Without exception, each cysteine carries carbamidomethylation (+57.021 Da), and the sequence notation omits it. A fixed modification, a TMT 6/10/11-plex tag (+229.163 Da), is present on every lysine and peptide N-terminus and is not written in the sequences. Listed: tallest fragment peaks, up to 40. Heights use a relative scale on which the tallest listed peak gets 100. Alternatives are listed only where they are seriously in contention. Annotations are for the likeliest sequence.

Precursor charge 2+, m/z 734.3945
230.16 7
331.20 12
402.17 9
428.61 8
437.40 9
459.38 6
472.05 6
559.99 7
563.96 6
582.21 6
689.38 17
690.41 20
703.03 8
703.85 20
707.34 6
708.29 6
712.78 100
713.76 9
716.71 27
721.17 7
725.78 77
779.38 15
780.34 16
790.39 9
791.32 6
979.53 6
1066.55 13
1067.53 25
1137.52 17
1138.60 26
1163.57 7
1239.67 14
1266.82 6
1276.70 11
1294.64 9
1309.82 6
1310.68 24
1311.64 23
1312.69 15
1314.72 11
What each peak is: 779.38 is y7, 1066.55 is y10, 1137.52 is y11, 331.20 is b1, 402.17 is b2, 459.38 is b3, 689.38 is b5, 790.39 is b6, 1163.57 is b10-NH3, 725.78 is parent-H2O 2+
Peptide: TAGTETTSTTLR
Chance of being right: 99%
Could also be: none
Modifications: only the fixed ones
Chemical formula: C57[13C]4H107N16[15N]O24
Calculated mass: 1466.7779 Da
Precursor mass error: -2.4 ppm
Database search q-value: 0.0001
Measured neutral mass: 1466.774 Da
Cleavage: one end was not made by the enzyme

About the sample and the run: The sample was sourced from Rattus norvegicus. Digested with trypsin. Measured on Orbitrap Fusion Lumos (CID). The fragment scans are low resolution (about ±0.5 m/z).